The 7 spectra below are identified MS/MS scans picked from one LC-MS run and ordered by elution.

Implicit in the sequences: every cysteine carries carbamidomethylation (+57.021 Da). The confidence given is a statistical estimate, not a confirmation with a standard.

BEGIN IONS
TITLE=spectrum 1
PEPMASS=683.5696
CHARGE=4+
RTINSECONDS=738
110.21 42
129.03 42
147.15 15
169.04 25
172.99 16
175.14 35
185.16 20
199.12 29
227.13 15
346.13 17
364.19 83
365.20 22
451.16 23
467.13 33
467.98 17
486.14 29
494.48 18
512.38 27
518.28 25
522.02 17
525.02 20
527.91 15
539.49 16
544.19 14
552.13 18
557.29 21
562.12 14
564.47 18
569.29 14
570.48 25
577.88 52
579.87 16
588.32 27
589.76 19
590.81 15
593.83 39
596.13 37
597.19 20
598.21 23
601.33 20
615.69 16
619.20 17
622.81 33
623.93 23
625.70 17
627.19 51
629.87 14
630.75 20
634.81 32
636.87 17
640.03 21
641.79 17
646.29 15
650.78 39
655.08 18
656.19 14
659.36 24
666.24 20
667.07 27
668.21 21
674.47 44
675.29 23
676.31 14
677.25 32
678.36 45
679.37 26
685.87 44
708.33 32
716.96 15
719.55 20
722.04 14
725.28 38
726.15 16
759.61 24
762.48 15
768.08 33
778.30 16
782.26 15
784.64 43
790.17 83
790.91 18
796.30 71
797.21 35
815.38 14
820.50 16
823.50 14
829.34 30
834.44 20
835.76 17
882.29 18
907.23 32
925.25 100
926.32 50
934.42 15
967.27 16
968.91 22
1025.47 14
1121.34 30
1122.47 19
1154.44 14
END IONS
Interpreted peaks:
175.14 → y1
199.12 → a2
227.13 → b2
346.13 → b3-H2O
364.19 → b3
365.20 → b3 isotope
467.13 → y3
596.13 → y4
677.25 → b6
685.87 → y16+++
716.96 → b12-H2O++
725.28 → y5
726.15 → y5 isotope
778.30 → y6-H2O
790.17 → y19+++
796.30 → y6
797.21 → y6 isotope
925.25 → y7
926.32 → y7 isotope
968.91 → b16++
1121.34 → y9
1122.47 → y9 isotope
Candidates, best first:
1) LLHPTDHHQNKECPVEAEEYER | 99%
Mods: only the fixed ones | Theoretical neutral mass: 2730.2456 Da | Backbone bonds with an ion: 10 of 21

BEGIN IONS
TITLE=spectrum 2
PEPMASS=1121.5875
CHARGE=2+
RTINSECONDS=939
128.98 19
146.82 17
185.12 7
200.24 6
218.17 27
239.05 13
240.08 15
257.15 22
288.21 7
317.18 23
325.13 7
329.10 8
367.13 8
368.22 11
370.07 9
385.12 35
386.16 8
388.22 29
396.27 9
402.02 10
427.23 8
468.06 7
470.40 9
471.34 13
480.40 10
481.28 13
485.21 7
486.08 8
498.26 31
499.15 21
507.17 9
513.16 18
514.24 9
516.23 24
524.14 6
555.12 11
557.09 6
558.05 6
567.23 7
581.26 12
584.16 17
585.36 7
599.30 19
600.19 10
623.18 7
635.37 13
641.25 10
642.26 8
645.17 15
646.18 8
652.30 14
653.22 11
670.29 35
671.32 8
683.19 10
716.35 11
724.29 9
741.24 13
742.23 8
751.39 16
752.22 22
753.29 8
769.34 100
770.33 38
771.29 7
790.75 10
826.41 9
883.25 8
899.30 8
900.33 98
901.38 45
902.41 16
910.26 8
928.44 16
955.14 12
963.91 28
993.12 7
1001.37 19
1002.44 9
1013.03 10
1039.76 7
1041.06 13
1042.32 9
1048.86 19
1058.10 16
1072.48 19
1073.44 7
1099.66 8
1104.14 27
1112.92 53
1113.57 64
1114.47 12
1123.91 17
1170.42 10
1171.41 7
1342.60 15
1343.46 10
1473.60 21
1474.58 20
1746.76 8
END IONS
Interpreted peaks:
128.98 → y1-H2O
218.17 → y2
239.05 → b2-H2O
240.08 → b2-NH3
257.15 → b2
317.18 → y3
367.13 → b3-H2O
368.22 → b3-NH3
370.07 → y4-H2O
385.12 → b3
386.16 → b3 isotope
388.22 → y4
481.28 → b4-NH3
498.26 → b4
516.23 → y5
581.26 → b5-H2O
599.30 → b5
600.19 → b5 isotope
645.17 → y6
646.18 → y6 isotope
652.30 → b6-H2O
670.29 → b6
671.32 → b6 isotope
716.35 → y7
751.39 → b7-H2O
769.34 → b7
770.33 → b7 isotope
826.41 → b8
883.25 → y9-NH3
900.33 → y9
901.38 → y9 isotope
1001.37 → y10
1002.44 → y10 isotope
1013.03 → b20++
1072.48 → y11
1073.44 → y11 isotope
1112.92 → precursor-H2O++
1113.57 → precursor-NH3++
1170.42 → b11
1171.41 → b11 isotope
1342.60 → b13
1343.46 → b13 isotope
1473.60 → y15
1474.58 → y15 isotope
Candidates, best first:
1) KQQLTAVGTNEATPSAEQAVAK | 99%
Mods: none | Theoretical neutral mass: 2241.1601 Da | Backbone bonds with an ion: 16 of 21

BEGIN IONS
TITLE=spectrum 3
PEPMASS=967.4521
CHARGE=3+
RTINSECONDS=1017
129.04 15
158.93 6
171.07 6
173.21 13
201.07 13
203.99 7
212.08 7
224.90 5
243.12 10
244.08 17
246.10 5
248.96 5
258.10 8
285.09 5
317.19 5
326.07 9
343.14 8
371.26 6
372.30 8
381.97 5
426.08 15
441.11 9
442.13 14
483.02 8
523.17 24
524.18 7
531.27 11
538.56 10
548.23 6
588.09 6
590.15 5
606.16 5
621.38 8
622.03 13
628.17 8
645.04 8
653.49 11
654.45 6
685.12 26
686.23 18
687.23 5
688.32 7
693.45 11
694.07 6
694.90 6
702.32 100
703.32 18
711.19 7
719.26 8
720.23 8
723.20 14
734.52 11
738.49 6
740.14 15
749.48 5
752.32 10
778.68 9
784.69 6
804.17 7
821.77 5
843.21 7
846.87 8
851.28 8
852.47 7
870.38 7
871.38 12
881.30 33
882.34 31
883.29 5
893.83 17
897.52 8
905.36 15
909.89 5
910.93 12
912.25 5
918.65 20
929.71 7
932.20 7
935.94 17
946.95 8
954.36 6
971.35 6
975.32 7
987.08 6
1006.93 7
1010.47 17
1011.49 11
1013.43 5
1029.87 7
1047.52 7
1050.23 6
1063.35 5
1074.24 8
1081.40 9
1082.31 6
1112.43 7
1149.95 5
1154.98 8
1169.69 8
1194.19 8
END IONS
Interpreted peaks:
129.04 → y1-H2O
201.07 → b2
244.08 → y2
343.14 → y6++ or a4
371.26 → b4
441.11 → y8++
588.09 → y5
685.12 → y6 or b12++
693.45 → y13-H2O++
702.32 → y13++
749.48 → b13++
846.87 → b15++
881.30 → y8
1010.47 → y9 or b18++
1013.43 → y18++
1081.40 → y10
1082.31 → y10 isotope
Candidates, best first:
1) AELGESCQVHEQEPPQAEPVPSQEPK | 99%
Mods: only the fixed ones | Theoretical neutral mass: 2899.3294 Da | Backbone bonds with an ion: 9 of 25

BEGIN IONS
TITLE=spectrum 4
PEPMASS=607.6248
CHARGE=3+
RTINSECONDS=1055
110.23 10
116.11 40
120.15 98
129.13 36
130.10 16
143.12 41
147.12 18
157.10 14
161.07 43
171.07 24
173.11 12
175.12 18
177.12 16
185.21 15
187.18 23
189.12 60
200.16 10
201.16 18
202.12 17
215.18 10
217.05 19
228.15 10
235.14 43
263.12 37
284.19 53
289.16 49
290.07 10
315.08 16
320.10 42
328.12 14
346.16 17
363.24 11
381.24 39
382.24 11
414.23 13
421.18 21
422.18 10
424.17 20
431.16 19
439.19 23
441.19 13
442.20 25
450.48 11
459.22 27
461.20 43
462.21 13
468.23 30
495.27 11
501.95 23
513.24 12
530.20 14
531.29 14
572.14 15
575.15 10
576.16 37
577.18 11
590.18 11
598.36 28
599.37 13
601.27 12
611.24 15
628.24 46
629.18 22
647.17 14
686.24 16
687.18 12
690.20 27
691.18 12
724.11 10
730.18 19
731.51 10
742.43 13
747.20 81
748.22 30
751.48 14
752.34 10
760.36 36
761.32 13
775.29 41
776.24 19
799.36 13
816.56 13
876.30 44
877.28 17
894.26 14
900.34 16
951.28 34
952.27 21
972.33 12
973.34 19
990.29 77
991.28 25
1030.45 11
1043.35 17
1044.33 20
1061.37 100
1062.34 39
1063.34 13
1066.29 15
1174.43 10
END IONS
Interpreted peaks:
110.23 → H immonium
120.15 → F immonium
129.13 → y1-H2O
147.12 → y1
161.07 → a2
171.07 → b2-H2O
189.12 → b2
284.19 → y2
381.24 → y3
382.24 → y3 isotope
468.23 → y4
611.24 → y5-NH3
628.24 → y5
629.18 → y5 isotope
647.17 → b7
760.36 → b8 or y14++
775.29 → y6
776.24 → y6 isotope
876.30 → y7
877.28 → y7 isotope
990.29 → y8
991.28 → y8 isotope
1061.37 → y9
1062.34 → y9 isotope
1174.43 → y10
Candidates, best first:
1) STIGSSNIANTFCSPHK | 99%
Mods: only the fixed ones | Theoretical neutral mass: 1819.8523 Da | Backbone bonds with an ion: 11 of 16

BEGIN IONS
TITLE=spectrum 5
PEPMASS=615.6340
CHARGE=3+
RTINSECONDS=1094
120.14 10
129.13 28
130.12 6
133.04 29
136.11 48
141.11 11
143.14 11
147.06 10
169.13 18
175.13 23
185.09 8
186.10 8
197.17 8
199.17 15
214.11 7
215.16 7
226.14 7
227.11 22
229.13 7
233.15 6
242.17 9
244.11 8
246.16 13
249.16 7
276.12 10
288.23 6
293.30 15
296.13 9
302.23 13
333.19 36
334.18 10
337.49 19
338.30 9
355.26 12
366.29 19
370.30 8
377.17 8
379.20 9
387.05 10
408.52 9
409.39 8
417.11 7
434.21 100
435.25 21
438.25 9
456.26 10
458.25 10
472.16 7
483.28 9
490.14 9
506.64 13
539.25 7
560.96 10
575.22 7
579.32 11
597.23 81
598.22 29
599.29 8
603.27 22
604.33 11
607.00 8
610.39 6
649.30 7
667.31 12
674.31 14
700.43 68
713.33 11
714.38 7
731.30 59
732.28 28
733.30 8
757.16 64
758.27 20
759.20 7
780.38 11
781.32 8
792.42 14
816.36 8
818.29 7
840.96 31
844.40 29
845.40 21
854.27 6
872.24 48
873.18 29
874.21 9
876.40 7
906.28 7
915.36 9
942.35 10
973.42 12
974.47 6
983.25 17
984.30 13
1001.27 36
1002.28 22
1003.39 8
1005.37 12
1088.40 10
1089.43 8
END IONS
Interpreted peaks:
136.11 → Y immonium
175.13 → y1
214.11 → a2
242.17 → b2
246.16 → y2
302.23 → b5++
333.19 → y3
355.26 → b3
366.29 → b7++
379.20 → y6++
417.11 → y4-NH3
434.21 → y4
435.25 → y4 isotope
438.25 → b4-H2O
456.26 → b4
597.23 → y5
598.22 → y5 isotope
603.27 → b5
604.33 → b5 isotope
674.31 → b6
713.33 → b7-H2O
731.30 → b7
732.28 → b7 isotope
757.16 → y6
758.27 → y6 isotope
844.40 → b8
854.27 → y7-H2O
872.24 → y7
873.18 → y7 isotope
973.42 → b9
974.47 → b9 isotope
1001.27 → y8
1002.28 → y8 isotope
1088.40 → b10
1089.43 → b10 isotope
Candidates, best first:
1) KLLTM(ox)AGIEDCYTSAR | 99%
Mods: oxidation on M5 | Theoretical neutral mass: 1843.8808 Da | Backbone bonds with an ion: 14 of 15

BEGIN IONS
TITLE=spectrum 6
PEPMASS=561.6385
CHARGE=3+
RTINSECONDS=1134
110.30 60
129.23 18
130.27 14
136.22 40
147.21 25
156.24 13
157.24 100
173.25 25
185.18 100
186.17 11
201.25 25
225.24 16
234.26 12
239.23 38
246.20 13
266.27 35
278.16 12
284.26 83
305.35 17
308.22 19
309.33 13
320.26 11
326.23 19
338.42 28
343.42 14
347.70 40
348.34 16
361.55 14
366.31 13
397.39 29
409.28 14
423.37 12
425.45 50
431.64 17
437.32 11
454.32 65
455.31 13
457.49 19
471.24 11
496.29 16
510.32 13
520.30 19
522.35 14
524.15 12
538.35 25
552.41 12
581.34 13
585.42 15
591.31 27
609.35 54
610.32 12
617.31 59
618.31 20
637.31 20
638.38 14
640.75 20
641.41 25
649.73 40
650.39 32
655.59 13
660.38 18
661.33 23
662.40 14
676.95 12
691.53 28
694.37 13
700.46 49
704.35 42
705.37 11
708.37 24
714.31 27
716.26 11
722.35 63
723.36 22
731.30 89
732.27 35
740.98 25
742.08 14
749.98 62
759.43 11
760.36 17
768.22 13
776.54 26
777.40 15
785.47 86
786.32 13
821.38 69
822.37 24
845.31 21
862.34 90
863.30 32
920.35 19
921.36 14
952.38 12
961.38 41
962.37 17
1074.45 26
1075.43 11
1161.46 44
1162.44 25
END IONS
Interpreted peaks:
110.30 → H immonium
136.22 → Y immonium
147.21 → y1
157.24 → a2
185.18 → b2
284.26 → y2 or b3
305.35 → b6++
366.31 → y6++
397.39 → y3
431.64 → y7++
454.32 → y4
455.31 → y4 isotope
522.35 → b5
581.34 → y10++ or a6
591.31 → b6-H2O
609.35 → b6
610.32 → b6 isotope
617.31 → y5
618.31 → y5 isotope
649.73 → y11++
700.46 → y12++ or b13++
714.31 → y6-NH3
722.35 → b7
723.36 → b7 isotope
731.30 → y6
732.27 → y6 isotope
749.98 → y13++
785.47 → y14++
821.38 → b8
822.37 → b8 isotope
862.34 → y7
863.30 → y7 isotope
952.38 → b9
961.38 → y8
962.37 → y8 isotope
1074.45 → y9
1075.43 → y9 isotope
1161.46 → y10
1162.44 → y10 isotope
Candidates, best first:
1) LAVTHSLVMNYGLHK | 99%
Mods: none | Theoretical neutral mass: 1681.8974 Da | Backbone bonds with an ion: 12 of 14

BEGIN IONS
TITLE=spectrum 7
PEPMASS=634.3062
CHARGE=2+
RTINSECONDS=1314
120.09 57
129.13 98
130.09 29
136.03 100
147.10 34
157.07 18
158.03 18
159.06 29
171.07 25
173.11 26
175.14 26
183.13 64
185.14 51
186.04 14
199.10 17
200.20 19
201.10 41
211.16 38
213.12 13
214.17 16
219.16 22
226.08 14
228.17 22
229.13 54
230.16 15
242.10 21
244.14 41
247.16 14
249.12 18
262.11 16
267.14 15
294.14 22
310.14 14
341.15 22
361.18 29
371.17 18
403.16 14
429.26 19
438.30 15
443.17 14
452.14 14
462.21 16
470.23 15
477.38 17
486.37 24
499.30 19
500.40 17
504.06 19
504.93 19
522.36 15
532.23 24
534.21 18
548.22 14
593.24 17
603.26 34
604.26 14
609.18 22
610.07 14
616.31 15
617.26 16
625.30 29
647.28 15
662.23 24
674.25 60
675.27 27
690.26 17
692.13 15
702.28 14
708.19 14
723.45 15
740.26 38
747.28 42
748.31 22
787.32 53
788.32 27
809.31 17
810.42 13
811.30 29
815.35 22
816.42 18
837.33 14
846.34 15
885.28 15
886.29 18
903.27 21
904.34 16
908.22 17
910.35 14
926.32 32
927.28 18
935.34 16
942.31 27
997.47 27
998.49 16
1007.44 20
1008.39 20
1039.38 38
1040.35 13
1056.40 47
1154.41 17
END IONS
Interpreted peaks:
129.13 → y1-H2O
136.03 → Y immonium
147.10 → y1
201.10 → a2
229.13 → b2
262.11 → y2
361.18 → y3
429.26 → a4
740.26 → y6
811.30 → y7
926.32 → y8
927.28 → y8 isotope
1039.38 → y9
1040.35 → y9 isotope
1154.41 → y10
Candidates, best first:
1) LDLDADTYVDK | 99%
Mods: none | Theoretical neutral mass: 1266.5980 Da | Backbone bonds with an ion: 8 of 10

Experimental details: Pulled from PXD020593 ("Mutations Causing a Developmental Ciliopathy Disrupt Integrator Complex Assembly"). The study's record names Drosophila melanogaster and Homo sapiens. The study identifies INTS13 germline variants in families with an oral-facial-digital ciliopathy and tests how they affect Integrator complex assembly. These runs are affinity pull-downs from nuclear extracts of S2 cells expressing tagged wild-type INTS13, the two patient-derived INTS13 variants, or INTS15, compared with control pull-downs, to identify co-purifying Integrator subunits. Sample details: strain: S2. Protein digestion was performed with trypsin. Recorded on Orbitrap Fusion. The fragment scans are low resolution (about ±0.5 m/z).